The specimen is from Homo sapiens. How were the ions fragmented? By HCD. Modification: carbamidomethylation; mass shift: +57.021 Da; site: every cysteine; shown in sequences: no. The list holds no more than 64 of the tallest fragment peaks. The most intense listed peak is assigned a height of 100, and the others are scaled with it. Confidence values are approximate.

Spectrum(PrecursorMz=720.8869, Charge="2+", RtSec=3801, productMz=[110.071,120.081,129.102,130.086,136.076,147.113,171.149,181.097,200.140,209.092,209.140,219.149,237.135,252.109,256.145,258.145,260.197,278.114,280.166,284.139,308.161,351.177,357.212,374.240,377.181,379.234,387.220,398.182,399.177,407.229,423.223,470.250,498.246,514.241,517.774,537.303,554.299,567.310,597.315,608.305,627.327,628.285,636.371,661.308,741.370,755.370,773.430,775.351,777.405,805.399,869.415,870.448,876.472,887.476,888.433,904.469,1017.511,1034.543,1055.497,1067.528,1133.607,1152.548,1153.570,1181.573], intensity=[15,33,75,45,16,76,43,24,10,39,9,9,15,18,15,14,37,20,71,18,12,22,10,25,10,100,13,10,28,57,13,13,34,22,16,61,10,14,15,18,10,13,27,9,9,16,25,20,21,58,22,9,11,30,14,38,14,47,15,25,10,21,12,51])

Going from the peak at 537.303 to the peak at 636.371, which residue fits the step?
Observed 99.068, residue mass 99.068, matched to valine (V).

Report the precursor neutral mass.
Multiplying (m/z − 1.00728) by 2 gives a neutral mass of 1439.759 Da.

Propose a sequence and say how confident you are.
[Gln->pyro-Glu]-QPVVFNHVYNIK (prob. 99%)

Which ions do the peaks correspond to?
110.071	immonium H
120.081	immonium F
129.102	y1-H2O
130.086	y1-NH3
136.076	immonium Y
147.113	y1
181.097	a2
209.092	b2
209.140	int HV-CO
237.135	int HV
252.109	int NH
260.197	y2
278.114	int YN
280.166	a3
308.161	b3
351.177	int NHV
357.212	y3-NH3
374.240	y3
377.181	int VYN
379.234	a4
387.220	y6++
399.177	int FNH
407.229	b4
498.246	int VFNH
514.241	int NHVY
517.774	y8++
537.303	y4
554.299	b5
567.310	y9++
636.371	y5
773.430	y6
777.405	a7
805.399	b7
870.448	y7-NH3
876.472	a8
887.476	y7
904.469	b8
1017.511	y8-NH3
1034.543	y8
1067.528	b9
1133.607	y9
1181.573	b10